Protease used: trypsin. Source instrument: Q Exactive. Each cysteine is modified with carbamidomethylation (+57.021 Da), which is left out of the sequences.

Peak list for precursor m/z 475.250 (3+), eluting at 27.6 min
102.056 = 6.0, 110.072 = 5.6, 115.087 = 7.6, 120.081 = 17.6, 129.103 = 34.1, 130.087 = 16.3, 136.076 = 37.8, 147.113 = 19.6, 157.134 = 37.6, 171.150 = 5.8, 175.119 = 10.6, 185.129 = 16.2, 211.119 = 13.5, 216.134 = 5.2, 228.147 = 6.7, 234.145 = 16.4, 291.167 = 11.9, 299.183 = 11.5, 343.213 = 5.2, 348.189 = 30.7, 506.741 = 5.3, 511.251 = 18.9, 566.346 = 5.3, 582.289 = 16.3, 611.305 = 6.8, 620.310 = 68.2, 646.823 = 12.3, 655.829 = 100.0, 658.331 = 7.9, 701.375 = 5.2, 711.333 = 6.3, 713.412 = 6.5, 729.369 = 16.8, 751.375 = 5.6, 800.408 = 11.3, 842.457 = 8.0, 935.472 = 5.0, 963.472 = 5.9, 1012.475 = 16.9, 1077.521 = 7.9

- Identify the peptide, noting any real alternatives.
  LAARPGFEAYGGSK (0.99)

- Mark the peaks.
  102.056 imm(E)
120.081 imm(F)
129.103 y1-H2O
130.087 y1-NH3
136.076 imm(Y)
147.113 y1
157.134 a2
185.129 b2
216.134 y2-H2O
228.147 int AR
234.145 y2
291.167 y3
299.183 int AAR
348.189 y4
506.741 y10(2+)
511.251 y5
566.346 b6
582.289 y6
611.305 y12-H2O(2+)
620.310 y12(2+)
646.823 y13-H2O(2+)
655.829 y13(2+)
711.333 y7
713.412 b7
842.457 b8
1012.475 y10

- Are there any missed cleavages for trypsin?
  Missed sites: 0.